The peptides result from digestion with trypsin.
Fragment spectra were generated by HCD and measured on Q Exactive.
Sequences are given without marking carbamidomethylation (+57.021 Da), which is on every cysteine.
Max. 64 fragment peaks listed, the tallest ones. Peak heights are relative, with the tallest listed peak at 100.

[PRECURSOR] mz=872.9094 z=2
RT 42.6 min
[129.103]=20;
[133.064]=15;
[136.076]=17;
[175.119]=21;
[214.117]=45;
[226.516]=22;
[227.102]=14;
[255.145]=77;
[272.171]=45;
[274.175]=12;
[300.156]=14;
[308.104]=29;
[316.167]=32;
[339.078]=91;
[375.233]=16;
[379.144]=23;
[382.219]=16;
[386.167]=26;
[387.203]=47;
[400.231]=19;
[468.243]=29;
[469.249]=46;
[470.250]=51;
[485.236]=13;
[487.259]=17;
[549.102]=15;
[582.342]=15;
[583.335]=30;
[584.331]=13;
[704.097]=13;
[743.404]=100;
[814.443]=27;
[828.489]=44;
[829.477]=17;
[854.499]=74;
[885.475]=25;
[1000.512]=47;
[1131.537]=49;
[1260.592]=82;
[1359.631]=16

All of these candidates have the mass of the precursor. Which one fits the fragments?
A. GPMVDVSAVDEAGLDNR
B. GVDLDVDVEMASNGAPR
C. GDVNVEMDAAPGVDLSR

Select C (GDVNVEMDAAPGVDLSR). Number of matched b and y ions: 1 for A, 3 for B and 11 for C.

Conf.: high
Peaks accounted for: y1 175.119, y3 375.233, b4 386.167, b5 485.236, y7 743.404, y8 814.443, y9 885.475, y10 1000.512, y11 1131.537, y12 1260.592, y13 1359.631